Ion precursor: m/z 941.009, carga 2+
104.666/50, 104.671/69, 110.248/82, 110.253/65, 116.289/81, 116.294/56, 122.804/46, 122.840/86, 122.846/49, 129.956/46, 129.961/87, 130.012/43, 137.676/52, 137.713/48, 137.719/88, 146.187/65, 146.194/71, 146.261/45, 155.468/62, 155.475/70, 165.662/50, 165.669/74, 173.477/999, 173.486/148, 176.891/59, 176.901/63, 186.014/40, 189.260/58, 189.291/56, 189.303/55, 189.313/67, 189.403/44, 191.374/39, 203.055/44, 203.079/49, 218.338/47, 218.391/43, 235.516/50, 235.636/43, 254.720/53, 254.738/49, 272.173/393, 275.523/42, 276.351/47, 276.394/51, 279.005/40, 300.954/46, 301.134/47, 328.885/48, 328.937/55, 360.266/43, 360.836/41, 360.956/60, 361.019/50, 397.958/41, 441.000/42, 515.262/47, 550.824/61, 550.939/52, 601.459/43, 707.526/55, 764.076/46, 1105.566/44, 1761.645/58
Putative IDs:
  TSPAASAAQELLLLGADPR 60%
Precursor neutral mass: 1880.003 Da
Matched peaks:
y2 272.17
y5 515.26

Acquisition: The sample analysed here came from Nitratidesulfovibrio vulgaris str. Hildenborough. The study examines how the sulfonamide antibiotic sulfamethoxazole (SMX) affects the physiology and proteome of the sulfate-reducing bacterium Nitratidesulfovibrio vulgaris Hildenborough, which transforms SMX anaerobically. Triplicate cultures grown on hydrogen plus acetate with sulfate, with or without 100 µM SMX, and SMX cultures grown with lactate and sulfate were harvested in stationary phase for label-free shotgun proteomics. Sample conditions: strain: Hildenborough DSM 644; material: whole cell pellet; treatment: no sulfamethoxazole; dose: 0 µM; medium: hydrogen, acetate, sulfate; time: day 31, late stationary phase; extract: tryptic digest of crude extract. The digestion used trypsin. Spectra were acquired by HCD fragmentation; the instrument was Orbitrap Fusion.